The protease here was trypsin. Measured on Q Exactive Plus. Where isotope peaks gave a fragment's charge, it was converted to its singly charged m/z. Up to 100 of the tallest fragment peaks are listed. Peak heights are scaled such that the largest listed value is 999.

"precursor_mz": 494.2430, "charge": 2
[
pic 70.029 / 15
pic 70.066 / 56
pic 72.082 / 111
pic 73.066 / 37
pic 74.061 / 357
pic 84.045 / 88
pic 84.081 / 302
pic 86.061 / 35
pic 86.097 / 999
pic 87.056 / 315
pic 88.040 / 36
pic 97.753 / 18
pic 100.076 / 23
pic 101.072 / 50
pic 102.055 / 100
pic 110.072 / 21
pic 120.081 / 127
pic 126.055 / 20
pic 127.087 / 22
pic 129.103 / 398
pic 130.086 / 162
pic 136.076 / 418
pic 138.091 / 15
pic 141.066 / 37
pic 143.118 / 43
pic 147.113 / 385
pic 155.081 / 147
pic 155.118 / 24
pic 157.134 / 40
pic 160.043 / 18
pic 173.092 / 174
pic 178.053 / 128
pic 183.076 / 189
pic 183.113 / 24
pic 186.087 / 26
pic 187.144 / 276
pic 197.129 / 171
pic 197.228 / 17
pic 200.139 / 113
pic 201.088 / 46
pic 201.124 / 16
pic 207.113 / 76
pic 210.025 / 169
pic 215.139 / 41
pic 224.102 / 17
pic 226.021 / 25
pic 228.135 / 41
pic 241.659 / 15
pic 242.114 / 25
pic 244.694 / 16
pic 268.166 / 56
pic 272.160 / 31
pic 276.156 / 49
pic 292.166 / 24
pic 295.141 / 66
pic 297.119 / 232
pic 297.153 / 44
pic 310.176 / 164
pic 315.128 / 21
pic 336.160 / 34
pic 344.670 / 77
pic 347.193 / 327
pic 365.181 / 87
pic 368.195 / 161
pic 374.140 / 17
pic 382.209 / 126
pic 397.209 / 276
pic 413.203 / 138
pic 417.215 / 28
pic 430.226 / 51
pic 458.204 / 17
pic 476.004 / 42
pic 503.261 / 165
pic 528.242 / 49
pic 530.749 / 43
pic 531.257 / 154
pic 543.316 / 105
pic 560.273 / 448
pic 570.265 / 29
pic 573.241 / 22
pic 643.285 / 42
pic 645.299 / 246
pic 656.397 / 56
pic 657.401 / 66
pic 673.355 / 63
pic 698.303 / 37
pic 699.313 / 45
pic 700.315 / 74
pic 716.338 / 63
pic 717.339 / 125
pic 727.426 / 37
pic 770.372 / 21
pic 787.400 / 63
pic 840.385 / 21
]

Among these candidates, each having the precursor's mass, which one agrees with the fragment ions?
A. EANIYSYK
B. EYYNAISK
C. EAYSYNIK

EANIYSYK, labeled A. Series b and y, matched ions: 8 for A, 1 for B and 3 for C.

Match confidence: near certain
Fragment annotation: 86.097 -> imm. L/I, 560.273 -> y4, 136.076 -> imm. Y, 129.103 -> y1-H2O, 147.113 -> y1, 87.056 -> imm. N, 84.081 -> imm. K-NH3, 397.209 -> y3, 297.119 -> b3-H2O, 183.076 -> b2-H2O, 173.092 -> a2, 310.176 -> y2, 130.086 -> y1-NH3, 102.055 -> a1, 84.045 -> imm. E-H2O, 673.355 -> y5, 787.400 -> y6, 201.088 -> b2, 292.166 -> y2-H2O, 315.128 -> b3, 770.372 -> y6-NH3